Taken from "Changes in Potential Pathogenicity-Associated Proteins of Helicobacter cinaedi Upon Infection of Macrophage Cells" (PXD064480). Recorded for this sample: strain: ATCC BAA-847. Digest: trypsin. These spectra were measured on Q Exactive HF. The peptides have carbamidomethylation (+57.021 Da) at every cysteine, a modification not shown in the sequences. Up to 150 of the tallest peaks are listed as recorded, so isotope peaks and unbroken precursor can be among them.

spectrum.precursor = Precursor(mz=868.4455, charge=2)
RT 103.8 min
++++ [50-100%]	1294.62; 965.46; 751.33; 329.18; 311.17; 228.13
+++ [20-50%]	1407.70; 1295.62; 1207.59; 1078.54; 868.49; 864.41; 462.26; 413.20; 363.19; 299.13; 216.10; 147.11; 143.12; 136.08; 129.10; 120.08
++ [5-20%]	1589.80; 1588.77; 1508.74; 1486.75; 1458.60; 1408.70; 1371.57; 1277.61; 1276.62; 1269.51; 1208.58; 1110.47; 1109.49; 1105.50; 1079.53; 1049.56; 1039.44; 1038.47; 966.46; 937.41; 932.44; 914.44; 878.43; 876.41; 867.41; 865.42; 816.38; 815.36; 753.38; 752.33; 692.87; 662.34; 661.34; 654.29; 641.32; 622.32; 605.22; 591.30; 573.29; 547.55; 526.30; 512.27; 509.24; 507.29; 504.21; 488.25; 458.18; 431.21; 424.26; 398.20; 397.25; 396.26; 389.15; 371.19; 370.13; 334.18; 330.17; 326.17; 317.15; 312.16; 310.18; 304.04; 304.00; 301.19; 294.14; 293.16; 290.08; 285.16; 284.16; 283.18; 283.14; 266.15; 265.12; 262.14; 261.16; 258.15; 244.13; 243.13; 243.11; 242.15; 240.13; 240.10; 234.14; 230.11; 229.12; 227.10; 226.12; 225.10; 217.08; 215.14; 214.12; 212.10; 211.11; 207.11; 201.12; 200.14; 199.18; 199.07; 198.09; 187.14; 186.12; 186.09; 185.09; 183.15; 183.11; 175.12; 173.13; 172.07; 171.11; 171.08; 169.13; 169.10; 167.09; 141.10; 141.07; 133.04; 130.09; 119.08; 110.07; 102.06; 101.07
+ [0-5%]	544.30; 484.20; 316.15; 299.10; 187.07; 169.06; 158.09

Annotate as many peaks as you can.
* 147.11 = y1
* 262.14 = y2
* 363.19 = y3
* 462.26 = y4
* 591.30 = y5
* 751.33 = y6
* 864.41 = y7
* 965.46 = y8
* 1078.54 = y9
* 1207.59 = y10
* 1294.62 = y11
* 1407.70 = y12
* 228.13 = b2
* 329.18 = b3
* 129.10 = y1-H2O
* 130.09 = y1-NH3
* 244.13 = y2-H2O
* 573.29 = y5-H2O
* 211.11 = b2-NH3
* 311.17 = b3-H2O
* 312.16 = b3-NH3
* 424.26 = b4-H2O
* 512.27 = b5-NH3
* 641.32 = b6-NH3
* 200.14 = a2
* 301.19 = a3
* 173.13 = internal-LS-CO
* 183.11 = internal-LS-H2O
* 187.14 = internal-TL-CO
* 198.09 = internal-NT-H2O
* 199.07 = internal-SE-H2O
* 201.12 = internal-LS
* 215.14 = internal-TL
* 216.10 = internal-NT
* 217.08 = internal-SE
* 229.12 = internal-EV
* 243.13 = internal-EL
* 290.08 = internal-CE
* 316.15 = internal-VTD
* 389.15 = internal-CEV
* 431.21 = internal-TLSE
* 488.25 = internal-LTIC
* 504.21 = internal-TICE
* 102.06 = imm(E)
* 133.04 = imm(C(cam))
* 752.33 = y6 13C
* 865.42 = y7 13C
* 966.46 = y8 13C
* 1295.62 = y11 13C
* 1408.70 = y12 13C

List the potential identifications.
LNTLSELTICEVTDK (very high, 99%)